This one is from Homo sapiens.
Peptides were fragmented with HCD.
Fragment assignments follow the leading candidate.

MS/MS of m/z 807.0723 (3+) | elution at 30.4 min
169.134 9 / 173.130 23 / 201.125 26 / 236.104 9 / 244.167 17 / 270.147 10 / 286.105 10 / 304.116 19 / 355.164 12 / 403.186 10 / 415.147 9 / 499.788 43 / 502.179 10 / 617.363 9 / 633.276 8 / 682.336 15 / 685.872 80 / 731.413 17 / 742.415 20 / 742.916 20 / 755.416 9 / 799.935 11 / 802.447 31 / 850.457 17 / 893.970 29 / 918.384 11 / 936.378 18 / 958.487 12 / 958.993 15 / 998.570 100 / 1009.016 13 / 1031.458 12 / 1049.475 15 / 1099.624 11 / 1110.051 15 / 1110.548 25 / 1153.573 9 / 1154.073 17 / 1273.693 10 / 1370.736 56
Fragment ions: 244.167 = y2+; 617.363 = y6+; 731.413 = y7+; 802.447 = y8+; 998.570 = y10+; 499.788 = y10++; 1099.624 = y11+; 1273.693 = y13+; 1370.736 = y14+; 685.872 = y14++; 742.415 = y15++; 799.935 = y16++; 850.457 = y17++; 893.970 = y18++; 958.487 = y19++; 1009.016 = y20++; 1110.051 = y22++; 1153.573 = y23++; 201.125 = b2+; 403.186 = b4+; 633.276 = b6+; 936.378 = b9+; 1049.475 = b10+; 270.147 = b3-H2O+; 918.384 = b9-H2O+; 1031.458 = b10-H2O+; 173.130 = a2+; 286.105 = internal SDT-H2O; 304.116 = internal SDT; 742.916 = y15++ M+1; 958.993 = y19++ M+1; 1110.548 = y22++ M+1; 1154.073 = y23++ M+1
Candidates:
1. LSSDTESTDLPSSTPVANSGTKPK: very strong, 99%
Modified residues: none
Chemical formula: C100H167N27O42
Theoretical neutral mass: 2418.1762 Da
Precursor error: +7.8 ppm
Matched intensity: 91%
Taxon: Homo sapiens
Order taken from the database: S3-D4, P15-V16, S19-K22, P23-K24